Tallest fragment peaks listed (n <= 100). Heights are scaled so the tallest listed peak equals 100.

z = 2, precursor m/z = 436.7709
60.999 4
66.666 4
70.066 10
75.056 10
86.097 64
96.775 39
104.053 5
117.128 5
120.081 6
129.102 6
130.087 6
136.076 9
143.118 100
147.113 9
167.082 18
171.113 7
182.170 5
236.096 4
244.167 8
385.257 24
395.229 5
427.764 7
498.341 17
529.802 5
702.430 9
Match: GIGFIPLR
Confidence: 90%
Close rivals: none in contention
Modifications: none
Elemental formula: C42H69N11O9
Observed mass: 871.527 Da
Residues whose order the peaks leave open: G1-I2, G3-F4, P6-R8
Fragment matches: y3+ at 385.257, y4+ at 498.341, y6+ at 702.430, b2+ at 171.113, a2+ at 143.118, parent-H2O++ at 427.764, imm. P at 70.066, imm. L/I at 86.097, imm. F at 120.081

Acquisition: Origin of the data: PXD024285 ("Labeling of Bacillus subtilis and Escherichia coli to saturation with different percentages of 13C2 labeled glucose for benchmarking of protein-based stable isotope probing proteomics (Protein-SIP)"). Species listed for the study: Escherichia coli and Bacillus subtilis subsp. subtilis 6051-HGW. The sample: strain: ATCC 6051; material: cells; medium: Bacillus minimal medium with glucose; treatment: glucose-2-13C labeling; dose: 0% 13C2 glucose (natural abundance). Protease used: trypsin. Instrument and fragmentation method: Q Exactive Plus, HCD.